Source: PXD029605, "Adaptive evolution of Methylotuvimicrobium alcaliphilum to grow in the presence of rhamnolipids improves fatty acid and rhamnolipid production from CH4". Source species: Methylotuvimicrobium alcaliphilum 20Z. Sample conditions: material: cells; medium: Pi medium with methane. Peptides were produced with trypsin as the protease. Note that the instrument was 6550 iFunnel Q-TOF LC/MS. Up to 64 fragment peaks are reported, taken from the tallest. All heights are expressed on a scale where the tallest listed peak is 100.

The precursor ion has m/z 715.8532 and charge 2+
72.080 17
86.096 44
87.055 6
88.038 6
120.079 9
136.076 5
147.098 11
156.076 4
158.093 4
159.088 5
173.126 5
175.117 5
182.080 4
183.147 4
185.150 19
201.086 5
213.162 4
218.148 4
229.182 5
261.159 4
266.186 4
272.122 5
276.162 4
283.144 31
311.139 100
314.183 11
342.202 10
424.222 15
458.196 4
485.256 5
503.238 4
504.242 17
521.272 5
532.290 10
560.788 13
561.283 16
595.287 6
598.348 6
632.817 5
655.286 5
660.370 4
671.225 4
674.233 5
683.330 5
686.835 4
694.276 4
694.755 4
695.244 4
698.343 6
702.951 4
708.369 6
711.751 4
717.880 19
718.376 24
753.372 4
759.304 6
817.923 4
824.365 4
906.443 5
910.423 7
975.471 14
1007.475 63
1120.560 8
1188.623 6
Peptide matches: {"FYIPSDLAYGER": 0.90}
Formula: C67H95N15O20 | Monoisotopic mass: 1429.6878 Da | Share of listed intensity explained: 51% | Bond coverage: 6 of 11 | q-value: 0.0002 | From protein: Peptidyl-prolyl cis-trans isomerase (MEALZ_3147, G4T370) | Residues: 126-137 | Protein's organism: Methylotuvimicrobium alcaliphilum | Residues whose order the peaks leave open: F1-Y2, S5-D6, A8-E11
Peaks accounted for: 311.139 -> b2 | 1007.475 -> y9 | 86.096 -> L/I immonium | 283.144 -> a2 | 504.242 -> y9++ | 424.222 -> b3 | 560.788 -> y10++ | 120.079 -> F immonium | 1120.560 -> y10 | 910.423 -> y8 | 88.038 -> D immonium | 708.369 -> y6 | 595.287 -> y5 | 136.076 -> Y immonium | 175.117 -> y1 | 521.272 -> b4 | 158.093 -> y1-NH3